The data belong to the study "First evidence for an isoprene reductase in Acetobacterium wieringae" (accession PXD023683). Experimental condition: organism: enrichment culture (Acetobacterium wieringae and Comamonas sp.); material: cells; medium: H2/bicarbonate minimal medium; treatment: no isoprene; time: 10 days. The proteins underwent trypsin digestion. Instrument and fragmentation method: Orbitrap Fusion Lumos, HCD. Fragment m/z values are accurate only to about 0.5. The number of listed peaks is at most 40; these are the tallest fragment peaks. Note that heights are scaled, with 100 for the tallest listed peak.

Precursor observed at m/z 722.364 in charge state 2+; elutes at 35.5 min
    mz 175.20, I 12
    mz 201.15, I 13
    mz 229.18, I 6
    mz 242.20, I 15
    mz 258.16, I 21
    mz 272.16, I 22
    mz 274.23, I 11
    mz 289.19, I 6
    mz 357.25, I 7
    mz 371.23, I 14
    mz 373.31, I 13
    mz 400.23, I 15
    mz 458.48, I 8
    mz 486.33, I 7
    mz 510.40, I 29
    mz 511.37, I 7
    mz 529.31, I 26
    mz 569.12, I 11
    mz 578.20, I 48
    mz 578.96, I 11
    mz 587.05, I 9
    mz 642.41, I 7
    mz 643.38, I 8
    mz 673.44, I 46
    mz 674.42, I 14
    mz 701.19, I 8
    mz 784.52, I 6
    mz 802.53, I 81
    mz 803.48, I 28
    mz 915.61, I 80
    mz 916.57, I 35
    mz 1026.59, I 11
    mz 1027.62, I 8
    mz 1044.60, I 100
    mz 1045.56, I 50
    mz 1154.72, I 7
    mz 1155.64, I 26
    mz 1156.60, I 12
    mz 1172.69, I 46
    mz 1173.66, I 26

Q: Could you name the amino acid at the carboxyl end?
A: Arginine (R)

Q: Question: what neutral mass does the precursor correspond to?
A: Using (m/z − 1.00728) × 2, the mass is 1442.713 Da.

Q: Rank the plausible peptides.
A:
- (carb)-DIQEIEYHVVR (85%)
- something else (15%)

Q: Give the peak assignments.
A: 175.20 y1; 272.16 b2; 274.23 y2; 373.31 y3; 400.23 b3; 458.48 y7 2+; 510.40 y4; 529.31 b4; 587.05 y9 2+; 642.41 b5; 643.38 y10 2+; 673.44 y5; 674.42 y5 isotope; 784.52 y6-H2O; 802.53 y6; 803.48 y6 isotope; 915.61 y7; 916.57 y7 isotope; 1026.59 y8-H2O; 1044.60 y8; 1045.56 y8 isotope; 1154.72 y9-H2O; 1155.64 y9-NH3; 1156.60 y9-NH3 isotope; 1172.69 y9; 1173.66 y9 isotope

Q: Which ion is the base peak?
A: At m/z 1044.60 the ion is y8, which denotes the last 8 residues (EIEYHVVR), charge 1+.

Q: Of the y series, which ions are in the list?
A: y1, y2, y3, y4, y5, y6, y7, y8, y9 and y10.

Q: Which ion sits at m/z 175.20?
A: Peak m/z 175.20 -> y1: the last residue (R), charge 1+.

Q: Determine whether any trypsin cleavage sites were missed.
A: Zero.